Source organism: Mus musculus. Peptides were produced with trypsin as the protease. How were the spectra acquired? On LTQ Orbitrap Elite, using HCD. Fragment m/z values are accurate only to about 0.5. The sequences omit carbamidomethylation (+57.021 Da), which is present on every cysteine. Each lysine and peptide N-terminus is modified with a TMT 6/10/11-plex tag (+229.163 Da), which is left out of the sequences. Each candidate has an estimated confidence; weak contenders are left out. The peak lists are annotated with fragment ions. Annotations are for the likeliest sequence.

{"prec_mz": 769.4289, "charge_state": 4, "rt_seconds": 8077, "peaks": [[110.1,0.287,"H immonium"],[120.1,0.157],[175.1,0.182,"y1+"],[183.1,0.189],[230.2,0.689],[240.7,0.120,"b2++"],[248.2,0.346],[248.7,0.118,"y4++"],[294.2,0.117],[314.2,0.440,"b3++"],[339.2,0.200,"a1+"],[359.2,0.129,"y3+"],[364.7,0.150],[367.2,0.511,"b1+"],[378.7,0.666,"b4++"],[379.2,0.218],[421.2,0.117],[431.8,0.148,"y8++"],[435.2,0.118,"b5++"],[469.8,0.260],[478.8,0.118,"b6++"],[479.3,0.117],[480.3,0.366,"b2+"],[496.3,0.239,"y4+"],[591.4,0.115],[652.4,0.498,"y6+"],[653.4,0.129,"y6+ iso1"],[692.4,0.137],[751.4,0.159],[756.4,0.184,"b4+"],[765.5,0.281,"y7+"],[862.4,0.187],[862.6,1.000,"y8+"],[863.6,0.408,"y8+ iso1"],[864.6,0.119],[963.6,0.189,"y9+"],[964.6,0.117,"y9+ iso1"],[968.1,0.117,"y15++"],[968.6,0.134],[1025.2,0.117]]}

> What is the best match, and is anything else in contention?
#1 HLM(ox)ELSALDKQEELTPLGVHLAR | 90%

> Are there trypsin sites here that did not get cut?
1, after K10.

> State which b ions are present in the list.
b1, b2, b3, b4, b5 and b6.

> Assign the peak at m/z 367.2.
m/z: 367.2 | Ion: b1+ | Description: the first residue (H), charge 1+

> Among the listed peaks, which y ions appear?
y1, y3, y4, y6, y7, y8, y9 and y15.